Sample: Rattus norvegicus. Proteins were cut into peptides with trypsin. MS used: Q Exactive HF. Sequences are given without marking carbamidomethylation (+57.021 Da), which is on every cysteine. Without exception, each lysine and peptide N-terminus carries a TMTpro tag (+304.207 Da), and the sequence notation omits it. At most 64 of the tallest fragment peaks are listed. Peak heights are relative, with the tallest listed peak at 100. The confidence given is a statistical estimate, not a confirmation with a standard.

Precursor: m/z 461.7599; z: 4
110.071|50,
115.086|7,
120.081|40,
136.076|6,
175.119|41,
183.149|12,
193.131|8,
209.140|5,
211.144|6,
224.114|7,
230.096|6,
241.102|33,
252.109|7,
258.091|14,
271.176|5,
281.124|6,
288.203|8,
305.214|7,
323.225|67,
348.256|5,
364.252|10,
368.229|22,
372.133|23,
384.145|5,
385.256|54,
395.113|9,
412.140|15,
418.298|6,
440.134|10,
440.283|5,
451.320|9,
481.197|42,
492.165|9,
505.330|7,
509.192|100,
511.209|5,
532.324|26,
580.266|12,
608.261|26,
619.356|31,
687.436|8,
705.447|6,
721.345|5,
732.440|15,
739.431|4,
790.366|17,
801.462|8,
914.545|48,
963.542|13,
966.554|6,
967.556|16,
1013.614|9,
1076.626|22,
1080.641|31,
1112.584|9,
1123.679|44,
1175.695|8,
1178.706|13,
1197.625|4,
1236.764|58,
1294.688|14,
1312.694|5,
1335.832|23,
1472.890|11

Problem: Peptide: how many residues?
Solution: 13 residues long.

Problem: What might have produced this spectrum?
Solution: PCNHVLSLSFPIR - 0.99

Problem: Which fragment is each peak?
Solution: 175.12 -> y1, 288.20 -> y2, 385.26 -> y3, 193.13 -> y3^2, 532.32 -> y4, 619.36 -> y5, 732.44 -> y6, 1112.58 -> b7, 1312.69 -> b9, 271.18 -> y2-NH3, 368.23 -> y3-NH3, 801.46 -> y7-H2O, 914.55 -> y8-H2O, 1013.61 -> y9-H2O, 1294.69 -> b9-H2O, 412.14 -> int. CNH, 511.21 -> int. CNHV, 110.07 -> imm H, 120.08 -> imm F, 305.21 -> cleaved tag